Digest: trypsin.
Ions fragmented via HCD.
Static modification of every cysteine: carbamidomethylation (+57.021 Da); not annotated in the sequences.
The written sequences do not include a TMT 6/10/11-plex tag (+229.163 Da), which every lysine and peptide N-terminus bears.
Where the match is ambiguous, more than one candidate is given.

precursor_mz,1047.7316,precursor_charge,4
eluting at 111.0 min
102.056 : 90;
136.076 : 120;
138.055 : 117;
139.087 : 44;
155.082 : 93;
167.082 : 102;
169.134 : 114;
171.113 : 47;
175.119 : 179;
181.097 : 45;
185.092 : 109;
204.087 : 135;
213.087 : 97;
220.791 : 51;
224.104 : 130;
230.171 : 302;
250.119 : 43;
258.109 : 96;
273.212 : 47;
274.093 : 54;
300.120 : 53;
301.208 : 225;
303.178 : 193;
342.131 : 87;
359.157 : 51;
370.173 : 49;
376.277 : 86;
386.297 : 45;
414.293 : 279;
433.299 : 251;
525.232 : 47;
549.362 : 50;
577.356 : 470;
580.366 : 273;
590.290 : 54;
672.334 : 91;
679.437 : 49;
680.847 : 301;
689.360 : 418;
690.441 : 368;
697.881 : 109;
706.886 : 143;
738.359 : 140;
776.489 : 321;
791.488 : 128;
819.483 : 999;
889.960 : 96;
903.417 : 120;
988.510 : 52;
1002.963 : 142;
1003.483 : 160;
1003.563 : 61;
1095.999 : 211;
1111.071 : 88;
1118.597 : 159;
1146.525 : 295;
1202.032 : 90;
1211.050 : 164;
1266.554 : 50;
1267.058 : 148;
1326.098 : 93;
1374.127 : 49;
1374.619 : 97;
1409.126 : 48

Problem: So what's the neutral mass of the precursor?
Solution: Neutral mass = 4 × (m/z − 1.00728) = 4186.897 Da.

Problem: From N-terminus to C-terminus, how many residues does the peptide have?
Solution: A total of 36 residues.

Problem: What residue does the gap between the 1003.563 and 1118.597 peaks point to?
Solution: The two peaks differ by 115.034; this matches aspartate (D), residue mass 115.027.

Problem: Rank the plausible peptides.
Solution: ALYLEPSDGVS(ph)PTQETGEAQSQDDERSALDVASEQR (very likely)

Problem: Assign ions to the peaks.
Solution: 175.119 [y1]; 303.178 [y2]; 590.290 [y5]; 689.360 [y6]; 988.510 [y9]; 680.847 [y12^2]; 738.359 [y13^2]; 903.417 [y16^2]; 1002.963 [y18^2]; 1095.999 [y20^2]; 1146.525 [y21^2]; 1211.050 [y22^2]; 1374.127 [y25^2]; 301.208 [b1]; 414.293 [b2]; 577.356 [b3]; 690.441 [b4]; 819.483 [b5]; 1003.563 [b7]; 1118.597 [b8]; 672.334 [y6-17]; 1202.032 [y22-18^2]; 1266.554 [y23-17^2]; 273.212 [a1]; 386.297 [a2]; 549.362 [a3]; 791.488 [a5]; 167.082 [internal PS-18]; 171.113 [internal VA]; 185.092 [internal PS]; 258.109 [internal QE]; 300.120 [internal PSD]; 359.157 [internal TQE]; 102.056 [immonium E]; 136.076 [immonium Y]; 230.171 [intact tag]; 1374.619 [y25^2 isotope]

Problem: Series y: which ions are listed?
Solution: y1, y2, y5, y6, y9, y12, y13, y16, y18, y20, y21, y22 and y25.

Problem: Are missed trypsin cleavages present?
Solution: 1, after R26.

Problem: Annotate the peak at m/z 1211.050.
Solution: Assignment for m/z 1211.050: y22^2, i.e. the last 22 residues (ETGEAQSQDDERSALDVASEQR), charge 2+.